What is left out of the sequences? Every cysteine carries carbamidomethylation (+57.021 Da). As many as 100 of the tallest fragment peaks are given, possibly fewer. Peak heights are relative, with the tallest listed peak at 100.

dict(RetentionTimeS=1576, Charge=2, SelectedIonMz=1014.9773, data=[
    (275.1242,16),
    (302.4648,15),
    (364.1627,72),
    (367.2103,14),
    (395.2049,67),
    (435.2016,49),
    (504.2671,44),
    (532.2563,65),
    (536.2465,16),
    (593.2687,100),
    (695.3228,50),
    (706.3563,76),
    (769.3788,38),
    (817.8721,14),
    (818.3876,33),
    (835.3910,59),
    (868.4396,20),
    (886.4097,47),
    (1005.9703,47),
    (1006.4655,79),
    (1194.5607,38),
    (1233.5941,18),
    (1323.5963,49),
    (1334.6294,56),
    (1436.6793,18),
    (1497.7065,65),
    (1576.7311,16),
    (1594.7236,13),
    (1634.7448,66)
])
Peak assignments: 364.1627 (y3 +CGK), 435.2016 (y4 +A), 536.2465 (y5 +T), 593.2687 (y6 +G), 706.3563 (y7 +L), 835.3910 (y8 +E), 1233.5941 (y12), 1334.6294 (y13 +T), 1497.7065 (y14 +Y), 1634.7448 (y15 +H), 817.8721 (y15^2+), 886.4097 (y16^2+ +H), 395.2049 (b4), 532.2563 (b5 +H), 695.3228 (b6 +Y), 1194.5607 (b11), 1323.5963 (b12 +E), 1436.6793 (b13 +L), 1594.7236 (b15 +GT), 1576.7311 (b15-18), 504.2671 (a5), 1005.9703 (p-18^2+), 1006.4655 (p-17^2+), 275.1242 (internal HH)
Possible sequences:
  TGVHHYTGNNIELGTACGK	near certain
Chemical formula: C85H133N27O29S | Calculated mass: 2027.9483 Da | Error: -4.1 ppm | Explained intensity: 91% | Backbone bonds with an ion: 11 of 18 | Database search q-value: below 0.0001 | Neutral mass: 2027.940 Da

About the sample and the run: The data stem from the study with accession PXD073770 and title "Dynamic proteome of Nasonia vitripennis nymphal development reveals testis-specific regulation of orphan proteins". Sample organism: Nasonia vitripennis. The digestion used trypsin. Acquisition was done on Q Exactive HF.